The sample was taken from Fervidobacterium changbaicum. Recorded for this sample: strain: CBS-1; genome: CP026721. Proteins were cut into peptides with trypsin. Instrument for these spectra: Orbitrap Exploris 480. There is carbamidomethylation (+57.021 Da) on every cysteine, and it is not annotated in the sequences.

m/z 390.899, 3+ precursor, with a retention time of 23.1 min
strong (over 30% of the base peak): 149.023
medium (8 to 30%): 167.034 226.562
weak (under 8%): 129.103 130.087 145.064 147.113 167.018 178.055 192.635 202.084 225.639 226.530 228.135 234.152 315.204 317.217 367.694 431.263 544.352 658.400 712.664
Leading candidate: KVSPTNLNGIK 90%
Calculated mass: 1169.6768 Da
Cleavages seen: 6 of 10
Observed mass: 1169.675 Da
Matched peaks: y1 (147.11), y3 (317.22), y4 (431.26), y5 (544.35), y6 (658.40), b3 (315.20), y1-H2O (129.10), y1-NH3 (130.09)